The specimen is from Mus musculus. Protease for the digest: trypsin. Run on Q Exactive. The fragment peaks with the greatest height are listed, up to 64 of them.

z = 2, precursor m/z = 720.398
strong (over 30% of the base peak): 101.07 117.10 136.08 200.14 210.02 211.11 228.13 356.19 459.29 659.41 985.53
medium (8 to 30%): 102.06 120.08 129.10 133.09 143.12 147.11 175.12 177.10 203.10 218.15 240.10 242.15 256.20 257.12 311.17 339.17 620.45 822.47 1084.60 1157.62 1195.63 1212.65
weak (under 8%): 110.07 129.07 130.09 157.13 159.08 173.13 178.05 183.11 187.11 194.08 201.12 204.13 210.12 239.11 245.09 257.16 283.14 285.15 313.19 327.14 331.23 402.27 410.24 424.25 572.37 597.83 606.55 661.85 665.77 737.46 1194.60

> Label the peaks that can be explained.
y1 +K (147.11) | y2 +A (218.15) | y3 +L (331.23) | y4 +A (402.27) | y5 +G (459.29) | y6 +I (572.37) | y7 +S (659.41) | y8 +Y (822.47) | y9 +Y (985.53) | y10 +V (1084.60) | y11 +Q (1212.65) | b2 +VQ (228.13) | b3 +Q (356.19) | y1-H2O (129.10) | y1-NH3 (130.09) | y2-NH3 (201.12) | y11-NH3 (1195.63) | y11-H2O²⁺ (597.83) | y12-H2O²⁺ (661.85) | b2-H2O (210.12) | b2-NH3 (211.11) | b3-NH3 (339.17) | a2 (200.14) | GA internal (129.07) | IGA internal (242.15) | QQ internal (257.12) | GALA internal (313.19) | YY internal (327.14) | imm(Q) (101.07) | imm(Y) (136.08)

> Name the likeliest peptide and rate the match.
VQQVYYSIGALAK (confident)